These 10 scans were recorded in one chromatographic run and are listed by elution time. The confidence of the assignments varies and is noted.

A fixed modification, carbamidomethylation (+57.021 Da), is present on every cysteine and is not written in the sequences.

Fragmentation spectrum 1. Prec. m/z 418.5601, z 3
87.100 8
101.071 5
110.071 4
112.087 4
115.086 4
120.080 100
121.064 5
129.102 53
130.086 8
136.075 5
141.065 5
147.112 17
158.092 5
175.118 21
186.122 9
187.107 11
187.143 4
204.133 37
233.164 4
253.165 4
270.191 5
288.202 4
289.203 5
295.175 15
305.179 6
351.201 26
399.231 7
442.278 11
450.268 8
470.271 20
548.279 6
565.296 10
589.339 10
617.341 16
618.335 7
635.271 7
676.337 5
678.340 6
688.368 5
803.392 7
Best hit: IREAFADVFGK picked at isotope +1 (very strong, 99%)
Peak annotations: 112.09 [immonium R-NH3] | 120.08 [immonium F] | 129.10 [y1-H2O] | 130.09 [y1-NH3] | 147.11 [y1] | 186.12 [y2-H2O] | 187.11 [y2-NH3] | 204.13 [y2] | 253.17 [b2-NH3] | 270.19 [b2] | 351.20 [y3] | 399.23 [b3] | 442.28 [a4] | 450.27 [y4] | 470.27 [b4] | 565.30 [y5] | 589.34 [a5] | 617.34 [b5] | 688.37 [b6] | 803.39 [b7]

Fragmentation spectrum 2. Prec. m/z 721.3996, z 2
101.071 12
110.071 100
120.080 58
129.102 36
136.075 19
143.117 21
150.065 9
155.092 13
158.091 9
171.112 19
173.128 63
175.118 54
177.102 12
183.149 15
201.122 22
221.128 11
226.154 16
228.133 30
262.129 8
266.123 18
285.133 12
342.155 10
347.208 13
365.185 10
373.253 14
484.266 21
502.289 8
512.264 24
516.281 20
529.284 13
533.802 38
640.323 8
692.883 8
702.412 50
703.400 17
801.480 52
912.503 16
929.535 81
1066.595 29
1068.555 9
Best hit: GLGFHQVSLEVVR picked at isotope +1 (very strong, 99%)
Peak annotations: 101.07 [immonium Q] | 110.07 [immonium H] | 120.08 [immonium F] | 143.12 [a2] | 158.09 [y1-NH3] | 171.11 [b2] | 173.13 [internal-SL-CO] | 175.12 [y1] | 201.12 [internal-SL] | 228.13 [b3] | 266.12 [internal-HQ] | 285.13 [internal-FH] | 342.16 [internal-GFH] | 373.25 [y3] | 484.27 [a5] | 502.29 [y4] | 512.26 [b5] | 533.80 [y9^2+] | 640.32 [b6] | 702.41 [y6] | 801.48 [y7] | 912.50 [y8-NH3] | 929.54 [y8] | 1066.60 [y9] | 1068.56 [b10]

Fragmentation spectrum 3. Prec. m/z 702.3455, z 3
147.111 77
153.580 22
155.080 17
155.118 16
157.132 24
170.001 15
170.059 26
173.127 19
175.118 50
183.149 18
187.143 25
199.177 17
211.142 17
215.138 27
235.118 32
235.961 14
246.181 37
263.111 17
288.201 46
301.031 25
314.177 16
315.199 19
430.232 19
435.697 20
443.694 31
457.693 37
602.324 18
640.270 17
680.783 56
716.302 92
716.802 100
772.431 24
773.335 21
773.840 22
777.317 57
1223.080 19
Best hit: RHDCAHHMSLDAILAEVK picked at isotope +2 (strong, 90%)
Peak annotations: 147.11 [y1] | 246.18 [y2] | 457.69 [b7^2+] | 680.78 [b11^2+] | 716.30 [b12^2+] | 716.80 [b12^2+ M+1] | 777.32 [b6]

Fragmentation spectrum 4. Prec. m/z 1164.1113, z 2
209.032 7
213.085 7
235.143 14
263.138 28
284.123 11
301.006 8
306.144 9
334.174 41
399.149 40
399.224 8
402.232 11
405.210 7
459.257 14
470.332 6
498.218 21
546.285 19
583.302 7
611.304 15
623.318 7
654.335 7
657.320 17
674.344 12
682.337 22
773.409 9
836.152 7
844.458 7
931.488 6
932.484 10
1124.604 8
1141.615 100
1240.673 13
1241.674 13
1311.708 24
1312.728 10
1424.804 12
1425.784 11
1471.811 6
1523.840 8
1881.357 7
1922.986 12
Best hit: VYAAPDADVLAVPLSAVQSGPTGK picked at isotope +1 (very strong, 99%)
Peak annotations: 213.09 [internal-PD] | 235.14 [a2] | 263.14 [b2] | 284.12 [internal-APD] | 306.14 [internal-YAA] | 334.17 [b3] | 399.15 [internal-PDAD] | 399.22 [internal-ADVL] | 402.23 [y4] | 405.21 [b4] | 459.26 [y5] | 498.22 [internal-PDADV] | 546.29 [y6] | 611.30 [internal-PDADVL] | 657.32 [y7-NH3] | 674.34 [y7] | 773.41 [y8] | 931.49 [y10] | 932.48 [y10 M+1] | 1141.62 [y12] | 1240.67 [y13] | 1241.67 [y13 M+1] | 1311.71 [y14] | 1424.80 [y15]

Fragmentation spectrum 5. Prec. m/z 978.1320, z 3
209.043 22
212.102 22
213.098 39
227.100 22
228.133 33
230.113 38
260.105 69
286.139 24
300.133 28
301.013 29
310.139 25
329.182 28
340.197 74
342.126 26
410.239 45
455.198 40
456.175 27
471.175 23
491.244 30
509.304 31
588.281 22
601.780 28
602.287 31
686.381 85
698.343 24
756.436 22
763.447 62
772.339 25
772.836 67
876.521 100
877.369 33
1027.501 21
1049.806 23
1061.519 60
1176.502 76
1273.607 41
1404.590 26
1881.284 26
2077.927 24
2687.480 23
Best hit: RAEFGHFGWNPEDIPDPYDPATLER picked at isotope +3 (strong, 90%)
Peak annotations: 601.78 [b10^2+] | 602.29 [b10^2+ M+1] | 686.38 [y6] | 698.34 [b6] | 772.34 [b13^2+] | 772.84 [b13^2+ M+1] | 1061.52 [y9] | 1273.61 [y11]

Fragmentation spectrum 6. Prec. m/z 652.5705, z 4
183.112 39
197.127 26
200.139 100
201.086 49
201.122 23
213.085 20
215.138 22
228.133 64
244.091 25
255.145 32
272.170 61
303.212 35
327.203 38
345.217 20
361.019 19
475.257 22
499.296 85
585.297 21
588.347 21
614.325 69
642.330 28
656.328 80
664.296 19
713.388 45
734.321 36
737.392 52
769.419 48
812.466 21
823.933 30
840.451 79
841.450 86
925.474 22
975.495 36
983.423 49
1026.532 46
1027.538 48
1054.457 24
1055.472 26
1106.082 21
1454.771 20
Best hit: RVAEEALAWLGIDQAGFDDMDRK picked at isotope +1 (strong, 90%)
Peak annotations: 303.21 [y2] | 585.30 [b5] | 656.33 [b6] | 664.30 [y5] | 734.32 [y13^2+] | 769.42 [b7] | 840.45 [b8] | 841.45 [b8 M+1] | 983.42 [y8] | 1026.53 [b9] | 1027.54 [b9 M+1] | 1054.46 [y9]

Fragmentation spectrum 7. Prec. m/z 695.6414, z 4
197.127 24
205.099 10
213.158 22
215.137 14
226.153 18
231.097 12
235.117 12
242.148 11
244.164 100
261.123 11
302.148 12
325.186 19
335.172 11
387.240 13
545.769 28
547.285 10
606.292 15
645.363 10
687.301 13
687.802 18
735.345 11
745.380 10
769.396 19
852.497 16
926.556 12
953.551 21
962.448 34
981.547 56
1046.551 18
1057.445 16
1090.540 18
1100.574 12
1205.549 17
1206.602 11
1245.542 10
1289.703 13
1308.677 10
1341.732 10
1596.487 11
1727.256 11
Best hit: LVIRPSWEPVQLAPHEIELVLDPK picked at isotope +1 (strong, 90%)
Peak annotations: 213.16 [b2] | 226.15 [y2-H2O] | 244.16 [y2] | 325.19 [internal-PVQ] | 645.36 [y11^2+] | 852.50 [b7] | 926.56 [y8] | 953.55 [a8] | 981.55 [b8] | 1100.57 [y19^2+] | 1289.70 [y11]

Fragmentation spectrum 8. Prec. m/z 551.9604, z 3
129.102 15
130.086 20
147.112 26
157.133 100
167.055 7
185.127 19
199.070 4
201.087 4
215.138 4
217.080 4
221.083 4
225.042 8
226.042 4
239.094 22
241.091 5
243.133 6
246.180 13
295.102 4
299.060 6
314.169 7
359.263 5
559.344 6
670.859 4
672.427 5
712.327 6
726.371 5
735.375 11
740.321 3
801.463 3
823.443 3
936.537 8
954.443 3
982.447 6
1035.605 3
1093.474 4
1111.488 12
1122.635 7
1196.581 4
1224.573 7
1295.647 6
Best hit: AIESMSVLELAELVK with a sodium ion in place of a proton (+21.982 Da); the site is not settled (strong, 90%)
Peak annotations: 129.10 [y1-H2O] | 130.09 [y1-NH3] | 147.11 [y1] | 157.13 [a2] | 185.13 [b2] | 199.07 [internal-ES-H2O] | 201.09 [internal-AE] | 215.14 [internal-IE-CO] | 217.08 [internal-ES] | 243.13 [internal-IE] | 246.18 [y2] | 314.17 [b3] | 359.26 [y3] | 559.34 [y5] | 670.86 [y12^2+] | 672.43 [y6] | 726.37 [y13-H2O^2+] | 735.38 [y13^2+] | 823.44 [y7] | 936.54 [y8] | 982.45 [b9] | 1035.61 [y9] | 1122.64 [y10]

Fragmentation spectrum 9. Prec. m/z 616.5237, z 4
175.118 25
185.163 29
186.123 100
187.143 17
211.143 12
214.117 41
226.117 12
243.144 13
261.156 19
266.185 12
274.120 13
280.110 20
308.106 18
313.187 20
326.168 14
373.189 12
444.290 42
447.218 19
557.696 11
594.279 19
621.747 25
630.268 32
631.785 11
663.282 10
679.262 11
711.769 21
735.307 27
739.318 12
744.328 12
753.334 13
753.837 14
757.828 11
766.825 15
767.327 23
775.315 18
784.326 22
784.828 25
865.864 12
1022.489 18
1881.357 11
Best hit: NVVLCFYPLDWSPVCQGENK + a potassium ion in place of a proton (+37.956 Da) (site open) (weak, 40%)
Peak annotations: 186.12 [a2] | 214.12 [b2] | 243.14 [y2-H2O] | 261.16 [y2] | 313.19 [b3] | 373.19 [internal-VLC] | 447.22 [y4] | 679.26 [y11^2+] | 735.31 [y6] | 784.33 [y13^2+] | 784.83 [y13^2+ M+1] | 865.86 [y14^2+]

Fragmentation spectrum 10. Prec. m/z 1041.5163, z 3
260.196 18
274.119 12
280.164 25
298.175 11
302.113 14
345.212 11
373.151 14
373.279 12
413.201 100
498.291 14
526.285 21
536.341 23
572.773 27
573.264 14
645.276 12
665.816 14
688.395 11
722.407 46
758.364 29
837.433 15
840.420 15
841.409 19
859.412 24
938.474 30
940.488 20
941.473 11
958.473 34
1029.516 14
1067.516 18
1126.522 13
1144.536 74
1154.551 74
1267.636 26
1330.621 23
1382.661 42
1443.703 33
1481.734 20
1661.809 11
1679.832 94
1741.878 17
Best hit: TN[Deamidated]GKENLTVADWIPTVDISETDGEYLIK (moderate, 80%); else TNGKEN[Deamidated]LTVADWIPTVDISETDGEYLIK (very weak, 10%)
The site of the modification is ambiguous.
Peak annotations for the first candidate: 260.20 [y2] | 274.12 [internal-DW-CO] | 280.16 [internal-PTV-H2O] | 298.18 [internal-PTV] | 302.11 [internal-DW] | 373.15 [internal-ADW] | 373.28 [y3] | 413.20 [internal-PTVD] | 526.29 [internal-PTVDI] | 536.34 [y4] | 572.77 [b11^2+] | 645.28 [b6] | 665.82 [b12^2+] | 722.41 [y6] | 758.36 [b7] | 837.43 [y7] | 840.42 [y15^2+] | 841.41 [b8-H2O] | 859.41 [b8] | 938.47 [y8] | 958.47 [b9] | 1029.52 [b10] | 1067.52 [y9] | 1126.52 [b11-H2O] | 1144.54 [b11] | 1154.55 [y10] | 1267.64 [y11] | 1330.62 [b12] | 1382.66 [y12] | 1443.70 [b13] | 1481.73 [y13] | 1661.81 [y15-H2O] | 1679.83 [y15]

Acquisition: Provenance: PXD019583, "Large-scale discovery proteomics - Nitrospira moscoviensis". The sample analysed here came from Nitrospira moscoviensis. The sample: run type: fraction series; strain: M-1; genome: NZ_CP011801.1; material: cells; medium: NOB mineral salts medium with nitrite; setting: membrane bioreactor, steady state; extract: soluble protein fraction, high pH reversed-phase fractionated; fraction: high pH fraction 6. The digestion used trypsin. Which instrument? Q Exactive.